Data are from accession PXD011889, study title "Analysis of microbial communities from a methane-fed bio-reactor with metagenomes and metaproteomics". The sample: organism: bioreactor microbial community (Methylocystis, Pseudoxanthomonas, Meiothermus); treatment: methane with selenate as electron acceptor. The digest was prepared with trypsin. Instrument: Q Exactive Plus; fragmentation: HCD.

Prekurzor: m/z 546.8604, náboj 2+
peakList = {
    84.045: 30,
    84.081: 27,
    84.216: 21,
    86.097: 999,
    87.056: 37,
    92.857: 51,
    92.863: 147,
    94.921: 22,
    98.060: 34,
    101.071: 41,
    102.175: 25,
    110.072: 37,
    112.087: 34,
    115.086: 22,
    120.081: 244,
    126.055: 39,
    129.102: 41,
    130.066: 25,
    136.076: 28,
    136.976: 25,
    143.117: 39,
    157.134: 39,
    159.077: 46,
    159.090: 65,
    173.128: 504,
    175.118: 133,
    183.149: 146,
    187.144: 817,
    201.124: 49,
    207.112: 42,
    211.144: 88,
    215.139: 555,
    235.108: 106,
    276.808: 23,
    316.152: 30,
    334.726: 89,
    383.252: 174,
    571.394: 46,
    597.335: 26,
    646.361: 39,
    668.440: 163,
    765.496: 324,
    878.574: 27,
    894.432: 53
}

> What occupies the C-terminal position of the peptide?
That is arginine (R).

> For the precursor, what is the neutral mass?
Result 1091.706 Da; calc: (m/z − 1.00728) × 2.

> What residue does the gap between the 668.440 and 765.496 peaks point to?
They sit 97.056 apart, and that matches proline (P) (residue mass 97.053).

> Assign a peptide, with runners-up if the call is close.
TLLPPLVLAR
Probability correct: 0.98

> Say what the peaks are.
86.097 imm(L/I); 112.087 imm(R-NH3); 175.118 y1; 183.149 int LP-CO; 187.144 a2; 211.144 int LP; 215.139 b2; 334.726 y6^2+; 383.252 y7^2+; 571.394 y5; 668.440 y6; 765.496 y7; 878.574 y8